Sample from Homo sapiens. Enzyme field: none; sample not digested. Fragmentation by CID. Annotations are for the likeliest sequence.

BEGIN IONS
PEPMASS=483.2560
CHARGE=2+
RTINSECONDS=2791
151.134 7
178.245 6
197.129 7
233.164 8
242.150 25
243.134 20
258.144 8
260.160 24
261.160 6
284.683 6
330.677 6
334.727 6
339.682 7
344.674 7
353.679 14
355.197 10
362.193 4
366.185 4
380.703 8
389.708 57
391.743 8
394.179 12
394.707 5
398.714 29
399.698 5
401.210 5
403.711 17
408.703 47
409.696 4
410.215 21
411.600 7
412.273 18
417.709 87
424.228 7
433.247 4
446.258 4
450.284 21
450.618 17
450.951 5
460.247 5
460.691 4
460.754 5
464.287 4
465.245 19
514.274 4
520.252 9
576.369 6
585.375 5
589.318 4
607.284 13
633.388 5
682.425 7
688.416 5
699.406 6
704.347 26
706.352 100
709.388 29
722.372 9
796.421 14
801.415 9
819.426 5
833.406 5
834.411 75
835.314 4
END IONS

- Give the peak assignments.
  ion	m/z
y2 +QI	260.160
y4 +SV	446.258
b4	520.252
b5 +S	607.284
b6 +V	706.352
b6^2	353.679
b7 +Q	834.411
b7^2	417.709
y2-18	242.150
y2-17	243.134
b6-18^2	344.674
b7-18^2	408.703

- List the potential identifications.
  TRDFSVQI, 0.90

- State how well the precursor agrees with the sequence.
  The calculated m/z equals 483.2562; accordingly, the error equals -0.4 ppm.

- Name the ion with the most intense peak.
  m/z 706.352 is b6: the first 6 residues (TRDFSV), charge 1+.

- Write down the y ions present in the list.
  y2 and y4.

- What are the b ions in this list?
  b4, b5, b6 and b7.